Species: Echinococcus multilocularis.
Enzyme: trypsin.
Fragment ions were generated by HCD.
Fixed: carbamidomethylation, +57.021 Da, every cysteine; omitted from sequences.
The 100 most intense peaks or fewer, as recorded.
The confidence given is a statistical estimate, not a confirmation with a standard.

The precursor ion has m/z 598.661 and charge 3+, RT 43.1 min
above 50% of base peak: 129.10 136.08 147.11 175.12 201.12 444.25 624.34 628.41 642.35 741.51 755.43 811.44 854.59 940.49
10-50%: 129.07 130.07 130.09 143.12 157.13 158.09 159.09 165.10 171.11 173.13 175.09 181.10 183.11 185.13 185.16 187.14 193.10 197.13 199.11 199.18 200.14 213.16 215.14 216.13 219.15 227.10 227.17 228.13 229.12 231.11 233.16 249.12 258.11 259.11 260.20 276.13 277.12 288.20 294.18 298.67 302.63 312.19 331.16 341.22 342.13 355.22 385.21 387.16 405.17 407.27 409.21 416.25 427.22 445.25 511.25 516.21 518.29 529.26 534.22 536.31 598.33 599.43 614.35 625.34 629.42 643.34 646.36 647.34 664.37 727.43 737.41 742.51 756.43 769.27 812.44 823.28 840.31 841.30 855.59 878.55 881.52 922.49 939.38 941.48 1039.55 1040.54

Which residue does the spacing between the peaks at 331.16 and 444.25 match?
That is a gap of 113.09, so it matches leucine or isoleucine (L/I) (residue mass 113.08).

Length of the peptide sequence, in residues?
Number of residues: 15.

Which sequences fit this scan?
  SKDIPTIVEFQEFLK - 99%

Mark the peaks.
mz,ion
129.10,y1-18
130.09,y1-17
147.11,y1
199.11,b2-17
216.13,b2
260.20,y2
294.18,int. IPT-18
312.19,int. IPT
331.16,b3
387.16,int. EFQ-18
405.17,int. EFQ
407.27,y3
416.25,a4
427.22,b4-17
444.25,b4
445.25,b4 M+1
534.22,int. EFQE
536.31,y4
624.34,b6-18
625.34,b6-18 M+1
646.36,y5-18
647.34,y5-17
664.37,y5
737.41,b7-18
755.43,b7
756.43,b7 M+1
811.44,y6
812.44,y6 M+1
1039.55,y8
1040.54,y8 M+1
Likely interfering peptide: NNHDCQAVLINLLLR, charge 3, m/z 598.32; its peaks: y1 175.12, y2 288.20, y5 628.41, b6 769.27, b7 840.31, b8 939.38